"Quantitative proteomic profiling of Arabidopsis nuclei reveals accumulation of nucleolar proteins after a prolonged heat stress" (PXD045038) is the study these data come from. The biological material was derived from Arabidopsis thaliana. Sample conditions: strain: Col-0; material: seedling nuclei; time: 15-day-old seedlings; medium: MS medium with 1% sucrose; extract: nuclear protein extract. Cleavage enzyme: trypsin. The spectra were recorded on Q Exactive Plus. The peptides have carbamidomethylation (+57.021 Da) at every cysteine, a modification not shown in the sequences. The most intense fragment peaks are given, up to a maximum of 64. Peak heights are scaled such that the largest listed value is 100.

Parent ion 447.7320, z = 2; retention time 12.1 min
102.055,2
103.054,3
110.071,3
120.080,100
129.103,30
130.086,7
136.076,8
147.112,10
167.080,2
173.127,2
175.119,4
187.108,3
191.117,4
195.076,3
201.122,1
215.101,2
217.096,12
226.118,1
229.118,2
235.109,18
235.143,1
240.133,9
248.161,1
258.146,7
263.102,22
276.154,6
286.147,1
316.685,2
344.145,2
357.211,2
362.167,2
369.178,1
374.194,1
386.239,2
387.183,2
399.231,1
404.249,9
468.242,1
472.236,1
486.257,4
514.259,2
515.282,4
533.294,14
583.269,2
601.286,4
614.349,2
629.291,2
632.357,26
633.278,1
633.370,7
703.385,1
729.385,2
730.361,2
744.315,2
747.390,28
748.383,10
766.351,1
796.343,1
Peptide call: FDVEKEK
Chance of being right: 99%
Other possibilities: none
Mods: none; Elemental formula: C40H63N9O14; Calculated monoisotopic mass: 893.4494 Da; Intensity explained: 78%
Fragment ions: 102.055: imm E; 120.080: imm F; 129.103: y1-H2O; 130.086: y1-NH3; 147.112: y1; 187.108: internal DV-CO; 201.122: internal VE-CO; 215.101: internal DV; 229.118: internal VE; 235.109: a2; 258.146: y2-H2O; 263.102: b2; 276.154: y2; 316.685: y5++; 344.145: internal DVE; 357.211: internal VEK; 362.167: b3; 369.178: internal EKE-H2O; 374.194: y6++; 386.239: y3-H2O; 387.183: internal EKE; 404.249: y3; 472.236: internal DVEK; 486.257: internal VEKE; 515.282: y4-H2O; 533.294: y4; 614.349: y5-H2O; 632.357: y5; 729.385: y6-H2O; 730.361: y6-NH3; 747.390: y6